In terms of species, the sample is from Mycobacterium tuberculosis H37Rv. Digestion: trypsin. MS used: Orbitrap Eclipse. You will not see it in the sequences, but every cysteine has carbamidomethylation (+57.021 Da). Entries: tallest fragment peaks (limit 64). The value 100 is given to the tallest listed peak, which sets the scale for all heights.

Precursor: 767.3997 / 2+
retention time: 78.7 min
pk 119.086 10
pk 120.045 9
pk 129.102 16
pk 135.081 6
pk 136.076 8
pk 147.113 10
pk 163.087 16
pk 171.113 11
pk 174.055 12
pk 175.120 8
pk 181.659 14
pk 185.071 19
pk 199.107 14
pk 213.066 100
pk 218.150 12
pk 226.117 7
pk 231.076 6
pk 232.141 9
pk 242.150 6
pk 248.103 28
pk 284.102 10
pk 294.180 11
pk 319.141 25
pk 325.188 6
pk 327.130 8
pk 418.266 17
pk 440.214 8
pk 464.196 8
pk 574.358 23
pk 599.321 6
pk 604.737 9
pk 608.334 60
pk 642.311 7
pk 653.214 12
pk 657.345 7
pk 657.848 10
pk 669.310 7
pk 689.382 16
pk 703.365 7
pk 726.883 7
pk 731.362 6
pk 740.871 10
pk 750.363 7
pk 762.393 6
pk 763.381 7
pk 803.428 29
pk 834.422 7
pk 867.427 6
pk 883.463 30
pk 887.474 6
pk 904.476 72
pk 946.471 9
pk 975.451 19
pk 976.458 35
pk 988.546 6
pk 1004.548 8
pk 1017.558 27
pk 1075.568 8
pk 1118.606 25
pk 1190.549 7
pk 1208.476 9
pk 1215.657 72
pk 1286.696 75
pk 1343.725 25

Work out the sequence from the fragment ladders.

With a charge of 2+, the precursor at m/z 767.3997 amounts to 1532.785 Da as a neutral molecule.

Series: y; read from: C-terminus; start: water plus a proton (19.018):
y1 147.113: +128.095 = K
y2 218.150: +71.037 = A
y4 418.266: +200.116 = a gap, perhaps L/I + S, or T + V
y? 574.358: +156.092 = a gap, perhaps R, or G + V
y? 689.382: +115.024 = D
y? 803.428: +114.046 = N
y? 904.476: +101.048 = T
y? 1017.558: +113.082 = L/I
y? 1118.606: +101.048 = T
y? 1215.657: +97.051 = P
y? 1286.696: +71.039 = A
y? 1343.725: +57.029 = G
Intact peptide (MH+) less the final y ion: 190.07 = W(+3.99)

In the b series, reading runs from the N-terminus and begins at a proton (1.007):
b? 248.103: +247.096 = a gap of unknown composition
b? 319.141: +71.038 = A

That gives W[Trp->Kynurenin]GAPTLTND[156.092][200.116]AK; these steps do not settle the rest. L = Leu or Ile.

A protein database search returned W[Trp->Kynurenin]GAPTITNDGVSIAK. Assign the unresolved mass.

GV accounts for the 156.092 gap (calc. 156.090).
SI accounts for the 200.116 gap (calc. 200.116).
Calculated mass 1532.783 Da; observed 1532.785 Da.

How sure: 90%
Ion assignments: 129.102 = y1-H2O; 147.113 = y1; 163.087 = a1; 171.113 = int(PT-CO); 199.107 = int(PT); 218.150 = y2; 226.117 = int(GAP); 248.103 = b2; 319.141 = b3; 418.266 = y4; 574.358 = y6; 599.321 = y12-H2O²⁺; 608.334 = y12²⁺; 642.311 = int(PTITND); 689.382 = y7; 803.428 = y8; 904.476 = y9; 1017.558 = y10; 1118.606 = y11; 1215.657 = y12; 1286.696 = y13; 1343.725 = y14